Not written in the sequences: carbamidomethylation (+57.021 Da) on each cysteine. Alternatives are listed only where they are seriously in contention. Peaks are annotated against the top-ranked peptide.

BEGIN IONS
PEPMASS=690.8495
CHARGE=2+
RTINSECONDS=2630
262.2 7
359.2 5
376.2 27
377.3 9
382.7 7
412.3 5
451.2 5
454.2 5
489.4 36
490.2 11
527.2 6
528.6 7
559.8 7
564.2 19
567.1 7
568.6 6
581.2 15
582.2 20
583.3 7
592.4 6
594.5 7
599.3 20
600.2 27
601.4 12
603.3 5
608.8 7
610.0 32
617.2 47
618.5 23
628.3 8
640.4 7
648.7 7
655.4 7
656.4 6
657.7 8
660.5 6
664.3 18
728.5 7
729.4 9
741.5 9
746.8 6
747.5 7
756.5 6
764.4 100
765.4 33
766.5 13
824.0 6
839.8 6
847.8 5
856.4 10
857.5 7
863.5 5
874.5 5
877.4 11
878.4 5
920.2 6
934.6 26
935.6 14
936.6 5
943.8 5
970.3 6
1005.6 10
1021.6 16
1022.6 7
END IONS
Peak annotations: y2 +SR at 262.2, y3 +N at 376.2, y4 +I at 489.4, y6 +FQ at 764.4, y7 +I at 877.4, y8 +G at 934.6, y9 +S at 1021.6, b10 at 1005.6, y3-NH3 at 359.2, y11-H2O(2+) at 610.0, b7-H2O at 599.3, b9-H2O at 874.5, b7 or y5 at 617.2, y3+i at 377.3, y4+i at 490.2, y6+i at 765.4, y7+i at 878.4, y8+i at 935.6, y9+i at 1022.6
Assignment: GSTNSGIFQINSR (prob. 99%)
Mods: none; Mass error: +3.7 ppm; Observed mass: 1379.684 Da; Peptide ends: one end was not made by the enzyme

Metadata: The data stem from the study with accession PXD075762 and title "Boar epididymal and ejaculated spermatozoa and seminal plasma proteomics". Origin (species): Sus scrofa domesticus. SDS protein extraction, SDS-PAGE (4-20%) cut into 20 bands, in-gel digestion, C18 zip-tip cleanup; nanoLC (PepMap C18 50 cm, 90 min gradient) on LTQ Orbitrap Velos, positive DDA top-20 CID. Recorded for this sample: strain: Pietrain; material: ejaculated spermatozoa; health: mature fertile; fraction: gel band 18; extract: SDS extraction, SDS-PAGE in-gel tryptic digest. Proteolysis was carried out with trypsin. Peptides were fragmented with CID and the spectra were recorded on LTQ Orbitrap Velos. Fragment tolerance: 0.5 m/z.